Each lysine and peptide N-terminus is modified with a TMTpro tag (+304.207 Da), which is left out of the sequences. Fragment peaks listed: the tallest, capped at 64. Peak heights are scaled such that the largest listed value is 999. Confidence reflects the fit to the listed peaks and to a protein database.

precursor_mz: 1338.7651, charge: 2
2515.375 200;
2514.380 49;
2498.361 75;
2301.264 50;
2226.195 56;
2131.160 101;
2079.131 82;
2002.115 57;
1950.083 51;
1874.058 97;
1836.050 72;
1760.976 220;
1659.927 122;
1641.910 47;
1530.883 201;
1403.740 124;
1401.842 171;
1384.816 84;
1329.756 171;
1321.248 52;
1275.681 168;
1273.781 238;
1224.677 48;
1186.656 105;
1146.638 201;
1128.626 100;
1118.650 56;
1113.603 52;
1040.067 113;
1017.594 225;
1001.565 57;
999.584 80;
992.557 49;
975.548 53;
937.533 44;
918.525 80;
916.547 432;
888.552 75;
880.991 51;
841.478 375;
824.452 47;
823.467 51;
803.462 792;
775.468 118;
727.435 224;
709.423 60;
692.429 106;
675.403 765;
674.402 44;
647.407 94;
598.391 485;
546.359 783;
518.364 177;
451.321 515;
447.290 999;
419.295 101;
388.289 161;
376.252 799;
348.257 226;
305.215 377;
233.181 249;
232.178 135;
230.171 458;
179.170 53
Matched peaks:
y1+ +K	451.321
y2+ +F	598.391
y3+ +E	727.435
y4+ +N	841.478
y5+ +K	1273.781
y6+ +Q	1401.842
y7+ +E	1530.883
y8+ +E	1659.927
y9+ +T	1760.976
y9++	880.991
y10+ +L	1874.058
y10++	937.533
y11+ +Q	2002.115
y11++	1001.565
y12+ +E	2131.160
y14+ +AV	2301.264
b1+ +A	376.252
b2+ +A	447.290
b3+ +V	546.359
b4+ +E	675.403
b5+ +Q	803.462
b6+ +L	916.547
b7+ +T	1017.594
b8+ +E	1146.638
b9+ +E	1275.681
b10+ +Q	1403.740
b11+ +K	1836.050
b11++	918.525
b12+ +N	1950.083
b12++	975.548
b13+ +E	2079.131
b13++	1040.067
b14+ +F	2226.195
b14++	1113.603
y3-H2O+	709.423
y4-H2O+	823.467
y4-NH3+	824.452
y6-NH3+	1384.816
y8-H2O+	1641.910
y11-H2O++	992.557
b7-H2O+	999.584
b8-H2O+	1128.626
a1+	348.257
a2+	419.295
a3+	518.364
a4+	647.407
a5+	775.468
a6+	888.552
parent-H2O++	1329.756
cleaved tag	305.215
Top hit: AAVEQLTEEQKNEFK
Reliability: firm, 99%
Runners-up: n/a
PTMs: only the fixed ones; Formula: C100[13C]21H197N23[15N]6O37; Monoisotopic mass: 2675.4952 Da; Error: +7.6 ppm; Matched intensity: 86%; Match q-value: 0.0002; Organism: Mus musculus; Measured neutral mass: 2675.516 Da; Stretches of unproven order: none

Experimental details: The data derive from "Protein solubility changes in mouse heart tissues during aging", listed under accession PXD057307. Origin (species): Mus musculus. Conditions of this sample: material: heart tissue; fraction: 31. Protein digestion was performed with trypsin. Setup: Q Exactive HF, HCD.